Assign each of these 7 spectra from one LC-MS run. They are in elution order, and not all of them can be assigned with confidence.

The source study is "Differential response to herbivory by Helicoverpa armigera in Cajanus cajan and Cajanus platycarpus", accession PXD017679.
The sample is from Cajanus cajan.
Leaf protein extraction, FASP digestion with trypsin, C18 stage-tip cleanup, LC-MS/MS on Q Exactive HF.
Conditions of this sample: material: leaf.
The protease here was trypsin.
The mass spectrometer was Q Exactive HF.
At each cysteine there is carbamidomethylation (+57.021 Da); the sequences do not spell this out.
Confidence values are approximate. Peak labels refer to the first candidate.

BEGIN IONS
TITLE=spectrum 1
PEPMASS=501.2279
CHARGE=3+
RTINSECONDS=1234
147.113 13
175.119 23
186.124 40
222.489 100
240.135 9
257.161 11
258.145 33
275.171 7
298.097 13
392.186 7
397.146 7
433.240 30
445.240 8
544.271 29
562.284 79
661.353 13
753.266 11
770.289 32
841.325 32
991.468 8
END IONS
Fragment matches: -
Top candidate: unknown

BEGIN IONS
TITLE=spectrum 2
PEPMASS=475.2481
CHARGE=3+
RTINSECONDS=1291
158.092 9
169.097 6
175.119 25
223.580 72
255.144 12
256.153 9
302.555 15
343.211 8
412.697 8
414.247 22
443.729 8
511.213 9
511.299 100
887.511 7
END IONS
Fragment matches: y1 = 175.119 | y3 = 343.211 | y4 = 414.247 | y5 = 511.299 | y5++ = 256.153 | y2-NH3 = 255.144 | b8-H2O++ = 412.697 | a2 = 158.092 | internal-AP = 169.097
Top candidate: NAKPESNTAPAAPR
Assignment confidence: 0.90
Molecular formula: C59H98N20O21 | Precursor mass error: +0.7 ppm | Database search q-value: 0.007

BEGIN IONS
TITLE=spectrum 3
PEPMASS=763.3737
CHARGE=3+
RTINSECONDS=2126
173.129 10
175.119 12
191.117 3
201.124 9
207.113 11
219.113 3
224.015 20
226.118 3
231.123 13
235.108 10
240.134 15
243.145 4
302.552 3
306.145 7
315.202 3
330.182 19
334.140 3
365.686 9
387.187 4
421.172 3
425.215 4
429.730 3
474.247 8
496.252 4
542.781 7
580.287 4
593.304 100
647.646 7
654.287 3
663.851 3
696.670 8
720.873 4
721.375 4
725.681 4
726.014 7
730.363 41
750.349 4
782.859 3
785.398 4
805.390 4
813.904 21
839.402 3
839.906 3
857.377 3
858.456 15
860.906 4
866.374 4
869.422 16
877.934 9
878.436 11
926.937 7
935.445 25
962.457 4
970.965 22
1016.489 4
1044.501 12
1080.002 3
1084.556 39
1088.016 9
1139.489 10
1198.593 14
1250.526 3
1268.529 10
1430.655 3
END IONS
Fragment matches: -
Top candidate: no confident match

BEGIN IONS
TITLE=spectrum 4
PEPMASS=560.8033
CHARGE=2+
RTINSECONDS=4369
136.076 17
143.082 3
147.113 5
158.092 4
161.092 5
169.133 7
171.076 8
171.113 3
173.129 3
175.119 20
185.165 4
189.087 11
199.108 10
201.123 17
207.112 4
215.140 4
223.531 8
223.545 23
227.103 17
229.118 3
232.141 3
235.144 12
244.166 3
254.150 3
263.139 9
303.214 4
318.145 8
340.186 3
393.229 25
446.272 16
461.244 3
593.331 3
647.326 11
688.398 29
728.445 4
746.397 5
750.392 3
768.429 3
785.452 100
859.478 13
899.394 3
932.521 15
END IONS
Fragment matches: y1 = 175.119 | y4 = 446.272 | y6 = 688.398 | y7 = 785.452 | y7++ = 393.229 | y8 = 932.521 | b2 = 189.087 | y1-NH3 = 158.092 | y7-NH3 = 768.429 | b2-H2O = 171.076 | b3-H2O = 318.145 | a2 = 161.092 | internal-LG = 171.113 | internal-PE-CO = 199.108 | internal-LT = 215.140 | internal-PE = 227.103 | internal-PEL = 340.186
Top candidate: TSFPELGLTR
Assignment confidence: 0.95
Molecular formula: C50H81N13O16 | Precursor mass error: -0.3 ppm | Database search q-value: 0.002

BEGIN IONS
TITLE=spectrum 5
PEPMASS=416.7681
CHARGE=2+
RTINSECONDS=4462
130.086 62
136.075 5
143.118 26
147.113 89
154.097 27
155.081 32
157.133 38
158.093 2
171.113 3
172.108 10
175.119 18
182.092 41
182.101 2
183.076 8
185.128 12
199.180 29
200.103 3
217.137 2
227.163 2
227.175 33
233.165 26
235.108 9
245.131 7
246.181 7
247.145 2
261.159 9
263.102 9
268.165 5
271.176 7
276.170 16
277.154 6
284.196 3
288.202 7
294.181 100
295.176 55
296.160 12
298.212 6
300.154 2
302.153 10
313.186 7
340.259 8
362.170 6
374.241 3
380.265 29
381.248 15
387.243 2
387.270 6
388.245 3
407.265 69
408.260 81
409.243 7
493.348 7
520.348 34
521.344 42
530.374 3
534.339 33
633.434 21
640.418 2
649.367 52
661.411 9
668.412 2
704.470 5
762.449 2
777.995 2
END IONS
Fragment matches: y1 = 147.113 | y3 = 407.265 | y4 = 520.348 | y5 = 633.434 | y6 = 704.470 | y7++ = 381.248 | b3 = 200.103 | b4 = 313.186 | y1-NH3 = 130.086 | b3-H2O = 182.092 | b4-H2O = 295.176 | b7-H2O = 668.412 | a3 = 172.108 | internal-LL-CO = 199.180 | internal-LL = 227.175 | internal-LF-CO = 233.165 | internal-LF = 261.159 | internal-ALL = 298.212 | internal-LLF = 374.241
Top candidate: AGALLFIK
Assignment confidence: 0.55
Competing matches: AGALLIFK (0.40)
Likely interfering peptide: ALDFVLR, charge 2, m/z 417.25; its peaks: y1 = 175.119 | b2 = 185.128 | y2 = 288.202 | b3 = 300.154 | y3 = 387.270 | y4 = 534.339 | y5 = 649.367 | y6 = 762.449

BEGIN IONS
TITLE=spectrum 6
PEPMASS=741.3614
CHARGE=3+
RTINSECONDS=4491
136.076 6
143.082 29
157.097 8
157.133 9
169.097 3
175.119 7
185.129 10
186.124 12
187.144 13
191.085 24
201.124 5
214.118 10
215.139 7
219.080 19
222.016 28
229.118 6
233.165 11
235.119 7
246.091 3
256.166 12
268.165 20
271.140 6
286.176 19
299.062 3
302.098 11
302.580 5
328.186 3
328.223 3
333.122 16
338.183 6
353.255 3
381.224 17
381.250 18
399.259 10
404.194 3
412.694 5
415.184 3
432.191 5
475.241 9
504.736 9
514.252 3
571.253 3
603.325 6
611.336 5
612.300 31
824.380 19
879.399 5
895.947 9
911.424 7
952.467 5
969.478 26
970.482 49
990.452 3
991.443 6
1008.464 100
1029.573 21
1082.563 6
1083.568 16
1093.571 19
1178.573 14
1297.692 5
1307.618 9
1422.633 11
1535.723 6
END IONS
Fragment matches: -
Top candidate: unidentified

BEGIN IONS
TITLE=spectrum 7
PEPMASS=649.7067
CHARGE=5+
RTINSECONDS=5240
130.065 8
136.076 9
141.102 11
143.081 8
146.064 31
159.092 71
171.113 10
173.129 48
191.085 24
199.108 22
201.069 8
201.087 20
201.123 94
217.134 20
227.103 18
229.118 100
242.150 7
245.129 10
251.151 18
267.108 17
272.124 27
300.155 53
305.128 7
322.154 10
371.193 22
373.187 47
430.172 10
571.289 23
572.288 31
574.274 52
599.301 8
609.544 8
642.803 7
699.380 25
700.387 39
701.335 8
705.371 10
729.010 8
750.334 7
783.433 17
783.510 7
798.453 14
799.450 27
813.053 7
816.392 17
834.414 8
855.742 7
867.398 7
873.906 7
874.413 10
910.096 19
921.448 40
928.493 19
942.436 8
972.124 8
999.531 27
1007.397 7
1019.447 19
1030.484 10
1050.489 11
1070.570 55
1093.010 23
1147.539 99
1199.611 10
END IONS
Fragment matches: -
Top candidate: unknown